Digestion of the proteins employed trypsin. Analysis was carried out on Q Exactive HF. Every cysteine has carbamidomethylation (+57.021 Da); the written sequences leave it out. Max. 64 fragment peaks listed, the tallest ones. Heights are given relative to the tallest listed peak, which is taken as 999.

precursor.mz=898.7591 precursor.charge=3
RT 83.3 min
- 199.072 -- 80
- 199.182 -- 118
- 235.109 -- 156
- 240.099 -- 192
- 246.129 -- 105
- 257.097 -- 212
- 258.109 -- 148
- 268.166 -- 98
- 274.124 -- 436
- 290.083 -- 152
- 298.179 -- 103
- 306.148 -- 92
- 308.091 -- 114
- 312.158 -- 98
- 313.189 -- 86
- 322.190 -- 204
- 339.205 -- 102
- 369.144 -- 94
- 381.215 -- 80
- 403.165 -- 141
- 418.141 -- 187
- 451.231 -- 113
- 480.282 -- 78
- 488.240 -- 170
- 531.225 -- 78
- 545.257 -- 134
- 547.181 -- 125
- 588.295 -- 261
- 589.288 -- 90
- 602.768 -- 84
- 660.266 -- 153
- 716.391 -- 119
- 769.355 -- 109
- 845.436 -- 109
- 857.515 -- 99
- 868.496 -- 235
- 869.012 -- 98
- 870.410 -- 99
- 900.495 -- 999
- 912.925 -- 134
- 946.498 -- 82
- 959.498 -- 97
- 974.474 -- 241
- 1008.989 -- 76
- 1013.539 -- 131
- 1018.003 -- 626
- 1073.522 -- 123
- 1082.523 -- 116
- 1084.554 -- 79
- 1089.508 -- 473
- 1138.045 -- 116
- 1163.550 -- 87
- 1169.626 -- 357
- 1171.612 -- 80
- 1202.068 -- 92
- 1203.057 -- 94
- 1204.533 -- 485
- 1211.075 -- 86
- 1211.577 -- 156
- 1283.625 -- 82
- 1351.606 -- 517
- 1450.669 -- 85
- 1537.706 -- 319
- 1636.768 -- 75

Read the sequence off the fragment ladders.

In neutral form, the 3+ precursor at m/z 898.7591 has a mass of 2693.255 Da.

y fragments, read from the C-terminus, starting with one water and one proton (19.018):
y2 322.190: +303.172 = tentatively F + R, order unknown
y3 451.231: +129.041 = E
y4 588.295: +137.064 = H
y5 716.391: +128.096 = K
y6 845.436: +129.045 = E
y7 974.474: +129.038 = E
y8 1089.508: +115.034 = D
y9 1204.533: +115.025 = tentatively D
y10 1351.606: +147.073 = F
y11 1450.669: +99.063 = V
y12 1537.706: +87.037 = S
y13 1636.768: +99.062 = V
How far from the last y ion to MH+? 1057.49 = a gap of unknown composition

The b-ion series, read from the N-terminus, with a start of 1.007 (one proton):
b2 274.124: +273.117 = tentatively C(+57.02) + L/I, or S + W, order unknown
b3 403.165: +129.041 = E
b4 531.225: +128.060 = Q
b5 660.266: +129.041 = E
b7 870.410: +210.144 = tentatively L/I + P, order unknown

From b 870.410, y 1636.768 and the neutral mass: 188.09 = tentatively S + T, order unknown

What the steps support is <273.117>EQE<210.144><188.09>VSVF<115.025>DEEKHE<303.172>; they leave the rest open.

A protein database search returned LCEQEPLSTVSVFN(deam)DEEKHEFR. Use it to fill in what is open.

273.117: LC(cam), 273.115 by calculation
210.144: PL, 210.137 by calculation
188.09: ST, 188.080 by calculation
115.025: N(deam), 115.027 by calculation
303.172: FR, 303.170 by calculation
Total: 2693.228 Da calculated, 2693.255 Da from the precursor.

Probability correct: 0.99
Annotated peaks: int. EQ-H2O = 240.099, a2 = 246.129, int. EQ = 258.109, b2 = 274.124, int. CE = 290.083, int. PLS = 298.179, y2 = 322.190, b3 = 403.165, int. CEQ = 418.141, y3 = 451.231, b4 = 531.225, y8^2+ = 545.257, y4 = 588.295, y9^2+ = 602.768, b5 = 660.266, y5 = 716.391, y12^2+ = 769.355, y6 = 845.436, b7 = 870.410, y15^2+ = 912.925, y7 = 974.474, y17-H2O^2+ = 1008.989, y17^2+ = 1018.003, y18-H2O^2+ = 1073.522, y18^2+ = 1082.523, y8 = 1089.508, y19-NH3^2+ = 1138.045, y20-H2O^2+ = 1202.068, y9 = 1204.533, y20^2+ = 1211.075, y20^2+ iso1 = 1211.577, y10 = 1351.606, y11 = 1450.669, y12 = 1537.706, y13 = 1636.768